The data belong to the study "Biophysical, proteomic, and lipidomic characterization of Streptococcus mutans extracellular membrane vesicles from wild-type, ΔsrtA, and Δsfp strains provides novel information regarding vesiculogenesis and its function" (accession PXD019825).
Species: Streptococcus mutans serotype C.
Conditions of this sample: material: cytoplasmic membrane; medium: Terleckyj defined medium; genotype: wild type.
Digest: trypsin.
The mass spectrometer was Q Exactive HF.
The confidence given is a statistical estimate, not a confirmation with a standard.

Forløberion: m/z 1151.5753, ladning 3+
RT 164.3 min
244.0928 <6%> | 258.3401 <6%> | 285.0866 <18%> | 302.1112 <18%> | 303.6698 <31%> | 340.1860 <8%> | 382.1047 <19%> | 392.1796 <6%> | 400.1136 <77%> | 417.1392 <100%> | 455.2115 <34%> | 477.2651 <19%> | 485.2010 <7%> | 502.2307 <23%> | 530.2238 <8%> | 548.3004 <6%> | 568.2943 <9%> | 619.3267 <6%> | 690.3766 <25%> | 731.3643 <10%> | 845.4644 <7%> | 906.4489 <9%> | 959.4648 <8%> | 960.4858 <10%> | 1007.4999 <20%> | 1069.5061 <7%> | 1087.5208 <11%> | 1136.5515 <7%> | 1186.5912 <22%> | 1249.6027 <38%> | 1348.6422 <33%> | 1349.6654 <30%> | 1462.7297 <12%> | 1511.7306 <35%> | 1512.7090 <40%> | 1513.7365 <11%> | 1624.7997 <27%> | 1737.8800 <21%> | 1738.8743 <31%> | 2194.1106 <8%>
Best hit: WDDLPELDLYLDQVLLYVNQTTDAAASKDK (confidence 90%)
Error: +0.2 ppm; Bond coverage: 12 of 29; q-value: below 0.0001; Protein: DUF1836 domain-containing protein (IGS65_003490, A0AAX1K5D8); Order not shown by the fragments: W1-D2, P5-V14, Y17-V18, N19-Q20, T22-D23, S27-K30
Interpreted peaks: internal DQ 244.0928, b2+ 302.1112, internal LPE 340.1860, internal DLY 392.1796, b3+ 417.1392, internal DLPE 455.2115, y4+ 477.2651, a4+ 502.2307, b4+ 530.2238, y5+ 548.3004, internal PELDL 568.2943, y7+ 690.3766, y9+ 906.4489, y10+ 1007.4999, y12+ 1249.6027, y14+ 1511.7306, y15+ 1624.7997, y16+ 1737.8800, y16+ isotope 1738.8743